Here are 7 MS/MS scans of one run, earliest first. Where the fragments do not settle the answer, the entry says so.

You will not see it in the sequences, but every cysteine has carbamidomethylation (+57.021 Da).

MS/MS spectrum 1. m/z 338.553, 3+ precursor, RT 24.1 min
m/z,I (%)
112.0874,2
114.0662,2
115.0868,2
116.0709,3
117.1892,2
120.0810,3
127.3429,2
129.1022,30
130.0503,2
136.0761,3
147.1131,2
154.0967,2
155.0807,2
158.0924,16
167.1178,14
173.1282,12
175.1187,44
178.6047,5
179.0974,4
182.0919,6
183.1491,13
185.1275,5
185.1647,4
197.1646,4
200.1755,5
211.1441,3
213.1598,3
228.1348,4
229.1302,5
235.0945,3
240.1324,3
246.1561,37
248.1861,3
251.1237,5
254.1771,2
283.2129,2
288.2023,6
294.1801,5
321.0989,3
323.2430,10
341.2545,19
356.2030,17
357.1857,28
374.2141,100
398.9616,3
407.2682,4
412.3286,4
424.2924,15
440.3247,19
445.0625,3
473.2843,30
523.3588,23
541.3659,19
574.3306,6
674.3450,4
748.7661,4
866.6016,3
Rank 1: KVIVTVQAR (prob. 0.99)
Modified residues: none
Theoretical neutral mass: 1012.6393 Da
Intensity explained: 69%
Source protein: V-set and immunoglobulin domain-containing protein 8 (VSIG8, P0DPA2)
Position in protein: 137-145
Explained peaks: 112.0874 [immonium R-NH3], 158.0924 [y1-NH3], 175.1187 [y1], 179.0974 [y3-NH3 2+], 185.1647 [int(VI-CO)], 200.1755 [a2], 211.1441 [b2-NH3], 213.1598 [int(VI)], 228.1348 [int(VQ)], 229.1302 [y2-NH3], 246.1561 [y2], 323.2430 [b3-H2O], 341.2545 [b3], 356.2030 [y3-H2O], 357.1857 [y3-NH3], 374.2141 [y3], 412.3286 [a4], 440.3247 [b4], 473.2843 [y4], 523.3588 [b5-H2O], 541.3659 [b5], 574.3306 [y5]

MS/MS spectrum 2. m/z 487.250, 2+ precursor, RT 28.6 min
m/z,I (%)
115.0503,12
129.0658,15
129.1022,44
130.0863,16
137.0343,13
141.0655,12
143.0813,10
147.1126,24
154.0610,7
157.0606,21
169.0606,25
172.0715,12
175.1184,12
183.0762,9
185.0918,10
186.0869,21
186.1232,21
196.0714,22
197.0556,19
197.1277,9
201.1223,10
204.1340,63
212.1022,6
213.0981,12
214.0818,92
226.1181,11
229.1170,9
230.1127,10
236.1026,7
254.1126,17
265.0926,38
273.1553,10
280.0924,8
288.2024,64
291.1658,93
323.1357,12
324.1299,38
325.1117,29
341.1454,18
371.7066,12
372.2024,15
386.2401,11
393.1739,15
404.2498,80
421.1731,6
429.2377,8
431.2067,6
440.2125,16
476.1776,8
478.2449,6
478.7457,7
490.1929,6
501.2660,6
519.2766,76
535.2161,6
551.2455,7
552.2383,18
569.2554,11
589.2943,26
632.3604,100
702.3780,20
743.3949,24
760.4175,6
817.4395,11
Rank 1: (+42.01)-NGQLDLSGK (prob. 0.99)
Modified residues: acetylation on the N-terminus
Theoretical neutral mass: 972.4876 Da
Intensity explained: 66%
Source protein: Protein TFG (TFG, Q92734)
Position in protein: 2-10
Explained peaks: 129.0658 [a1], 129.1022 [y1-H2O], 130.0863 [y1-NH3], 147.1126 [y1], 157.0606 [b1], 186.0869 [a2], 186.1232 [y2-H2O], 196.0714 [b2-H2O], 197.0556 [b2-NH3], 201.1223 [int(LS)], 204.1340 [y2], 214.0818 [b2], 229.1170 [int(LD)], 273.1553 [y3-H2O], 291.1658 [y3], 324.1299 [b3-H2O], 325.1117 [b3-NH3], 371.7066 [y7-H2O 2+], 372.2024 [y7-NH3 2+], 386.2401 [y4-H2O], 404.2498 [y4], 478.2449 [p-H2O 2+], 501.2660 [y5-H2O], 519.2766 [y5], 552.2383 [b5-H2O], 632.3604 [y6], 743.3949 [y7-NH3], 760.4175 [y7], 817.4395 [y8]

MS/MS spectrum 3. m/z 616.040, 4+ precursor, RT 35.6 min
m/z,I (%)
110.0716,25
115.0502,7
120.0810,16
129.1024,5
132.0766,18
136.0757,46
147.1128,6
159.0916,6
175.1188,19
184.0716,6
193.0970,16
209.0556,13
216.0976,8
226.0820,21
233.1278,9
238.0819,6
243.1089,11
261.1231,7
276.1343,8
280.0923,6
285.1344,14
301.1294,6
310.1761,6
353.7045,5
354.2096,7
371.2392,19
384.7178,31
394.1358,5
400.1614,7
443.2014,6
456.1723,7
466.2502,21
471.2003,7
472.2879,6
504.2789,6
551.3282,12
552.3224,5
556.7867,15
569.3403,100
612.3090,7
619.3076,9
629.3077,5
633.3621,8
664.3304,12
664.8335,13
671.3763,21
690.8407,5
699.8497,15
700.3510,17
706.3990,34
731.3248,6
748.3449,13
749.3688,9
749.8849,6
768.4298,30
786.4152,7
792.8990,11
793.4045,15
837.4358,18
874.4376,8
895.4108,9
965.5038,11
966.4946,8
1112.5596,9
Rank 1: NQADFHYSVASQFQMHPTPVR selected as M+1 (prob. 0.90)
Modified residues: none
Theoretical neutral mass: 2459.1441 Da
Intensity explained: 62%
Source protein: Desmoglein-4 (DSG4, Q86SJ6)
Position in protein: 353-373
Explained peaks: 110.0716 [immonium H], 120.0810 [immonium F], 136.0757 [immonium Y], 175.1188 [y1], 216.0976 [int(SQ)], 226.0820 [b2-NH3], 243.1089 [b2], 276.1343 [int(QF)], 285.1344 [int(FH)], 301.1294 [int(HY)], 353.7045 [y6 2+], 354.2096 [y3-NH3], 371.2392 [y3], 400.1614 [int(DFH)], 471.2003 [int(ADFH)], 472.2879 [y4], 551.3282 [y5-H2O], 556.7867 [y9 2+], 569.3403 [y5], 612.3090 [y10-NH3 2+], 664.3304 [y11 2+], 664.8335 [y11 2+ isotope], 690.8407 [y12-H2O 2+], 699.8497 [y12 2+], 700.3510 [y12 2+ isotope], 706.3990 [y6], 792.8990 [y14 2+], 793.4045 [y14 2+ isotope], 837.4358 [y7], 874.4376 [y15 2+], 965.5038 [y8], 1112.5596 [y9]

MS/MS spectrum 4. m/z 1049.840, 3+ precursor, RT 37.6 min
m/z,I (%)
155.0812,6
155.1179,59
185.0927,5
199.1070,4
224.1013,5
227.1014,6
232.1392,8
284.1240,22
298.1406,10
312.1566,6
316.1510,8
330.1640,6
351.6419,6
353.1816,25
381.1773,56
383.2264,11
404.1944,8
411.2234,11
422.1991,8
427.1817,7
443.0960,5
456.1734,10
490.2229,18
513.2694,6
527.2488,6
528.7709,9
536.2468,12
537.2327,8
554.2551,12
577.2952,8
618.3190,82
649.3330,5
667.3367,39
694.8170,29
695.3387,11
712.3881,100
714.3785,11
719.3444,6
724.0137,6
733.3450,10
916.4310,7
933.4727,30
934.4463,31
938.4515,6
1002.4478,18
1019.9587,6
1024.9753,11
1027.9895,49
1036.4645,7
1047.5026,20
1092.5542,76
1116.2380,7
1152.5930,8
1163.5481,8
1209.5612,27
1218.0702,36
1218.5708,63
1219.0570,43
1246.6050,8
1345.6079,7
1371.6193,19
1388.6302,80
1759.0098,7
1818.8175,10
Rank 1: (+42.01)-LLDSLEPPGEPGPSTNIPENDTVDGREEK (prob. 0.60)
Explained peaks: 284.1240 [int(PGE)], 298.1406 [int(LDS-H2O)], 312.1566 [int(SLE-H2O)], 316.1510 [int(LDS)], 330.1640 [int(SLE)], 381.1773 [int(EPPG)], 456.1734 [int(PEND)], 513.2694 [int(PSTNI)], 554.2551 [int(PGPSTN)], 618.3190 [y5], 694.8170 [y12 2+], 733.3450 [y6], 916.4310 [y8-NH3], 933.4727 [y8], 1027.9895 [y19 2+], 1209.5612 [y23-NH3 2+], 1218.0702 [y23 2+], 1218.5708 [y23 2+ isotope], 1371.6193 [y12-NH3], 1388.6302 [y12]

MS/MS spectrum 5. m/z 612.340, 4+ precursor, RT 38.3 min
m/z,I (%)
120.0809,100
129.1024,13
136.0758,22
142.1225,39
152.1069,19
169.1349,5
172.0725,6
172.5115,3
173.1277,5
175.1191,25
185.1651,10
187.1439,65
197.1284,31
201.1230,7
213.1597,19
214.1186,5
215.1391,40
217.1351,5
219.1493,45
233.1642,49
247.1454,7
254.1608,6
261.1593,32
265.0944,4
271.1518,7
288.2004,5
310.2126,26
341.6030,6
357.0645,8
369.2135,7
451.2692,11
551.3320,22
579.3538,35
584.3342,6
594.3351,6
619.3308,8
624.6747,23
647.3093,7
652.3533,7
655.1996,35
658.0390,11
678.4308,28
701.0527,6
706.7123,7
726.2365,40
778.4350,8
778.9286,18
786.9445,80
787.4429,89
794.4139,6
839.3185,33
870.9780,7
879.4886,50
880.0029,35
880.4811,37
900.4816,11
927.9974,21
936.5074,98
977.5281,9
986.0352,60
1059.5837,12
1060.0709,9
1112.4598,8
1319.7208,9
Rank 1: LTLFVNGQPRPLESSQVKYLR selected as M+1 (prob. 0.65); LTLFVN(+0.98)GQPRPLESSQVKYLR (prob. 0.25)
Source protein: Protein TFG (TFG, Q92734)
Position in protein: 86-106
Explained peaks (top candidate): 120.0809 [immonium F], 136.0758 [immonium Y], 172.0725 [int(NG)], 175.1191 [y1], 187.1439 [a2], 197.1284 [b2-H2O], 214.1186 [int(VN)], 215.1391 [b2], 219.1493 [int(FV-CO)], 233.1642 [int(LF-CO)], 247.1454 [int(FV)], 254.1608 [int(PR)], 261.1593 [int(LF)], 288.2004 [y2], 310.2126 [b3-H2O], 451.2692 [y3], 579.3538 [y4], 624.6747 [y16 3+], 678.4308 [y5], 706.7123 [y18 3+], 778.4350 [y13-NH3 2+], 786.9445 [y13 2+], 787.4429 [y13 2+ isotope], 870.9780 [y15-NH3 2+], 879.4886 [y15 2+], 927.9974 [y16-NH3 2+], 936.5074 [y16 2+], 977.5281 [y17-NH3 2+], 986.0352 [y17 2+], 1059.5837 [y18 2+], 1319.7208 [y11]

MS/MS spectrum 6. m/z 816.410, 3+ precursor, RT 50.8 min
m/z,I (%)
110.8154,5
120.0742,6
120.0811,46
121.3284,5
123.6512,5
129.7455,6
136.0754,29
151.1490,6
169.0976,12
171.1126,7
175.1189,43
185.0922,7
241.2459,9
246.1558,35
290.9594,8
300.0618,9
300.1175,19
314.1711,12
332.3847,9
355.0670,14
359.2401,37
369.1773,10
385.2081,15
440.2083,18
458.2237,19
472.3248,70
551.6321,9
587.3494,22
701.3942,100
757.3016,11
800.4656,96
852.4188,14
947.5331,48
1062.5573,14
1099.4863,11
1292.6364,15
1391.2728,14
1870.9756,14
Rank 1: SGIEAIATPSDIDNDFVNDIIAR selected as M+1 (prob. 0.90)
Modified residues: none
Theoretical neutral mass: 2445.2023 Da
Intensity explained: 74%
Source protein: Lysozyme g-like protein 2 (LYG2, Q86SG7)
Position in protein: 181-203
Explained peaks: 120.0811 [immonium F], 171.1126 [int(GI)], 175.1189 [y1], 185.0922 [int(PS)], 246.1558 [y2], 300.1175 [int(PSD)], 314.1711 [int(IEA)], 359.2401 [y3], 369.1773 [b4-H2O], 385.2081 [int(EAIA)], 458.2237 [b5], 472.3248 [y4], 587.3494 [y5], 701.3942 [y6], 800.4656 [y7], 852.4188 [y15 2+], 947.5331 [y8], 1062.5573 [y9]

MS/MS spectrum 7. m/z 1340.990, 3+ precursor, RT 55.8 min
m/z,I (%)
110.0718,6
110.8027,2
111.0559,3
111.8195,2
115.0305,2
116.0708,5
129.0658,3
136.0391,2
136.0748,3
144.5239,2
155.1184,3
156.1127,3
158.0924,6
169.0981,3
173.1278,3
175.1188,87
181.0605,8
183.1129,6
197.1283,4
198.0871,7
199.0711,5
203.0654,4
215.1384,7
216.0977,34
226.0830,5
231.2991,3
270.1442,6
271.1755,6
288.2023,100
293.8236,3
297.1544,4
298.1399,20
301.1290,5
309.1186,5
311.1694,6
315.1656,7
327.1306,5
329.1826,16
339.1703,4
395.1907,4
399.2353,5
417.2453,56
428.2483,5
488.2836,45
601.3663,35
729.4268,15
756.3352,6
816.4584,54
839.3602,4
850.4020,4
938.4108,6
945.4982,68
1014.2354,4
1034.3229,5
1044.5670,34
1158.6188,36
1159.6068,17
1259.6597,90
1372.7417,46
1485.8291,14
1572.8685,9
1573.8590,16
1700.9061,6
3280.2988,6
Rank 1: DSLENTLTESEAHYSSQLSQVQSLITNVESQLAEIR selected as M+1 (prob. 0.35); DSLEN(+0.98)TLTESEAHYSSQLSQVQSLITNVESQLAEIR (prob. 0.25); DSLENTLTESEAHYSSQ(+0.98)LSQVQSLITNVESQLAEIR (prob. 0.15); DSLENTLTESEAHYSSQLSQ(+0.98)VQSLITNVESQLAEIR (prob. 0.15)
Source protein: Keratin, type I cuticular Ha4 (KRT34, O76011)
Position in protein: 294-329
Explained peaks (top candidate): 110.0718 [immonium H], 136.0748 [immonium Y], 158.0924 [y1-NH3], 175.1188 [y1], 197.1283 [int(TL-H2O)], 198.0871 [int(NT-H2O)], 203.0654 [b2], 215.1384 [int(TL)], 216.0977 [int(NT)], 271.1755 [y2-NH3], 288.2023 [y2], 297.1544 [int(SQV-H2O)], 298.1399 [b3-H2O], 301.1290 [int(HY)], 311.1694 [int(NTL-H2O)], 315.1656 [int(SQV)], 329.1826 [int(NTL)], 399.2353 [y3-H2O], 417.2453 [y3], 428.2483 [int(LSQV)], 488.2836 [y4], 601.3663 [y5], 729.4268 [y6], 756.3352 [b7-NH3], 816.4584 [y7], 839.3602 [b15 2+], 945.4982 [y8], 1044.5670 [y9], 1158.6188 [y10], 1259.6597 [y11], 1372.7417 [y12], 1485.8291 [y13], 1572.8685 [y14], 1573.8590 [y14 isotope], 1700.9061 [y15]

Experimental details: Source species: Homo sapiens. Peptides were produced with trypsin as the protease. Fragmented using HCD.